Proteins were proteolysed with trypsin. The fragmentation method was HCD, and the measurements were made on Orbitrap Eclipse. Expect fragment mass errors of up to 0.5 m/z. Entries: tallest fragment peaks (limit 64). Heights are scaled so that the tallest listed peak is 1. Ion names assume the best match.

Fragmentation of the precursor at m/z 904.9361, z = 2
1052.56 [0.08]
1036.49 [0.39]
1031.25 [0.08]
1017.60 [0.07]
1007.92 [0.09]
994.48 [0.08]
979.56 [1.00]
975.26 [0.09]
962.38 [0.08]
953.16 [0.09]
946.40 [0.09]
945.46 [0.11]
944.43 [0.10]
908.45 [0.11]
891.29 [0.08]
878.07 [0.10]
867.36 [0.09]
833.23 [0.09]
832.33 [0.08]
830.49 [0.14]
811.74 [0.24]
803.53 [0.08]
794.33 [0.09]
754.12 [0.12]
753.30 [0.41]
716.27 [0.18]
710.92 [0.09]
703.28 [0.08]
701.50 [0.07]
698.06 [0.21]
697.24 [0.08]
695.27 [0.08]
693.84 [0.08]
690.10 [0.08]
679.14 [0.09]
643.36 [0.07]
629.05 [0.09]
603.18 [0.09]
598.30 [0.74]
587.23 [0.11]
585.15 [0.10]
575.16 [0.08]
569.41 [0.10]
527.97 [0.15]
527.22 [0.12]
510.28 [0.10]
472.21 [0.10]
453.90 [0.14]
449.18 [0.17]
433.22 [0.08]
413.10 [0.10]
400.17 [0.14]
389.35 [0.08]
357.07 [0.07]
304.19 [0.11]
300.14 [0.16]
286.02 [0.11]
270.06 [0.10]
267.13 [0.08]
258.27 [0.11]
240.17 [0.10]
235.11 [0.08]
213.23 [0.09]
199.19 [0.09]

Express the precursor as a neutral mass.
The expression (m/z − 1.00728) × 2 evaluates to 1807.858 Da.

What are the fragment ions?
- 400.17: y3 +HLM
- 598.30: y5 +PT
- 697.24: y6 +V
- 979.56: y9 +PAN
- 753.30: y14++
- 304.19: b3 +SDT
- 472.21: b5 +PA
- 603.18: b6 +M
- 716.27: b7 +L
- 830.49: b8 +N
- 286.02: b3-H2O
- 585.15: b6-H2O
- 575.16: a6

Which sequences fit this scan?
SDTPAMLNPANVPTHLM
Assignment confidence: 99%

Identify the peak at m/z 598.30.
mz=598.30; ion=y5; description=the last 5 residues (PTHLM), charge 1+

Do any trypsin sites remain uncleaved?
There are none.